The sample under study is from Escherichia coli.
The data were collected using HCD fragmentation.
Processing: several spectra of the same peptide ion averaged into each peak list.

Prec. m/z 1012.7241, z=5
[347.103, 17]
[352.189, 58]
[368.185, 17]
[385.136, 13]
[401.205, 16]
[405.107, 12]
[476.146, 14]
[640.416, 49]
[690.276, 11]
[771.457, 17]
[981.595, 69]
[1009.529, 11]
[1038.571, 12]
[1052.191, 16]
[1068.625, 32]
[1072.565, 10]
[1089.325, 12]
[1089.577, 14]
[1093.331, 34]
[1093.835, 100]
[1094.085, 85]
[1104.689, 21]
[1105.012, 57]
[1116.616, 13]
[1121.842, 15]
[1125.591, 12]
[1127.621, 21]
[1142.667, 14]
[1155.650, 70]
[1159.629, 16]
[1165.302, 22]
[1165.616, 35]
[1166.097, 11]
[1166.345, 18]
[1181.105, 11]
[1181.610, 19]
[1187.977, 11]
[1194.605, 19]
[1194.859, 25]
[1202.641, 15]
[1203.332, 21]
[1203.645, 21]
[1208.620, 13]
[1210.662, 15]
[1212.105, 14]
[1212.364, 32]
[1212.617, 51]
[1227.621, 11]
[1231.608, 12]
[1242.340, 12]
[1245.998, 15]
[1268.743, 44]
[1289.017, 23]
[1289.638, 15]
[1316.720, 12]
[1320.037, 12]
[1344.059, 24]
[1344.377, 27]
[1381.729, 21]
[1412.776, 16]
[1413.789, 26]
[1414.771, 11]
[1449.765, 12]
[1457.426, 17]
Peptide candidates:
1. TLADC[Carbamidomethyl]EPMLASFYHATLLKHENLGSALSYMLANKLSSPIMPAIAIR (60%)
Peak annotations: 640.416 y6, 771.457 y7, 981.595 y9, 1068.625 y10, 1155.650 y11, 1268.743 y12, 1038.571 y19++, 1320.037 y36+++, 401.205 b4, 690.276 b6, 347.103 ADC[Carbamidomethyl] internal, 405.107 DC[Carbamidomethyl]E internal, 476.146 ADC[Carbamidomethyl]E internal